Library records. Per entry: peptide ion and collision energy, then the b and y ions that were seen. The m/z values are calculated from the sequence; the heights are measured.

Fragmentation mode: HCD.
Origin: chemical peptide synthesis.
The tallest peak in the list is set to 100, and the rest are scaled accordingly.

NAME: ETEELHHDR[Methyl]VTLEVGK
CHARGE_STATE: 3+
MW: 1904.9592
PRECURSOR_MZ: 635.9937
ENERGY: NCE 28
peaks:
- 147.113 22 <y1>
- 204.134 40 <y2>
- 231.098 17 <b2>
- 303.203 36 <y3>
- 458.285 14 <y8^2+>
- 515.798 20 <y9^2+>
- 584.328 49 <y10^2+>
- 652.857 100 <y11^2+>
- 709.399 33 <y12^2+>
- 737.868 7 <b12^2+>
- 739.326 5 <b6>
- 773.920 35 <y13^2+>
- 802.389 31 <b13^2+>
- 838.442 68 <y14^2+>
- 851.923 15 <b14^2+>
- 880.434 23 <b15^2+>
- 888.966 8 <y15^2+>

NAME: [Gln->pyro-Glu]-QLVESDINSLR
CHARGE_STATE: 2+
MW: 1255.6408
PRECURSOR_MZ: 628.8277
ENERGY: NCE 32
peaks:
- 175.119 15 <y1>
- 225.123 5 <b2>
- 288.203 8 <y2>
- 324.192 31 <b3>
- 375.235 16 <y3>
- 453.234 8 <b4>
- 489.278 48 <y4>
- 540.266 3 <b5>
- 602.362 34 <y5>
- 655.293 2 <b6>
- 717.389 35 <y6>
- 804.421 100 <y7>
- 933.464 62 <y8>
- 1032.532 2 <y9>

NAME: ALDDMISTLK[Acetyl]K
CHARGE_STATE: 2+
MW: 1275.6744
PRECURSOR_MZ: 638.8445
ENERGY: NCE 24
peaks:
- 147.113 26 <y1>
- 185.128 40 <b2>
- 300.155 20 <b3>
- 317.218 19 <y2>
- 415.182 11 <b4>
- 430.302 9 <y3>
- 531.350 23 <y4>
- 546.223 28 <b5>
- 618.382 100 <y5>
- 659.307 11 <b6>
- 731.466 62 <y6>
- 862.507 20 <y7>
- 977.534 22 <y8>
- 1092.561 93 <y9>